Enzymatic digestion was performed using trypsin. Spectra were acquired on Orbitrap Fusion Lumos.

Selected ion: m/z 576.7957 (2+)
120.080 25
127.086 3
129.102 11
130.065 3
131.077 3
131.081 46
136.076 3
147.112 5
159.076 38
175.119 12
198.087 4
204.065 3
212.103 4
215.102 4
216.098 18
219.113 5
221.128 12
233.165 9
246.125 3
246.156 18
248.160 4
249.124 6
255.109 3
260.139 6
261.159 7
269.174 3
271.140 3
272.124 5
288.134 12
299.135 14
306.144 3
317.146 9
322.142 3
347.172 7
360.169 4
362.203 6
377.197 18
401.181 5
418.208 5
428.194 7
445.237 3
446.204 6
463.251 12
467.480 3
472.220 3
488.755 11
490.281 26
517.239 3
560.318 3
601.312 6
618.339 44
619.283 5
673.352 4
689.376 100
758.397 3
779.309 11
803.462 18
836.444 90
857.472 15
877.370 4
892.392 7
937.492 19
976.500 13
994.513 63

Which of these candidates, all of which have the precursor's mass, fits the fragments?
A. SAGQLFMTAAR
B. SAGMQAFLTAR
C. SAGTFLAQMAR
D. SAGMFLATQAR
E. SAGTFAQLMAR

Answer: E
Series b and y, matched ions: 6 for A, 6 for B, 10 for C, 6 for D and 12 for E.

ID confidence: 99%
Peak labels: 175.12 is y1, 246.16 is y2, 377.20 is y3, 490.28 is y4, 618.34 is y5, 689.38 is y6, 836.44 is y7, 937.49 is y8, 994.51 is y9, 159.08 is b2, 216.10 is b3, 317.15 is b4, 360.17 is y3-NH3, 601.31 is y5-NH3, 976.50 is y9-H2O, 488.76 is y9-H2O^2+, 198.09 is b3-H2O, 299.14 is b4-H2O, 446.20 is b5-H2O, 517.24 is b6-H2O, 131.08 is a2, 219.11 is internal FA, 221.13 is internal TF-CO, 249.12 is internal TF, 288.13 is internal GTF-H2O, 306.14 is internal GTF, 347.17 is internal FAQ, 120.08 is immonium F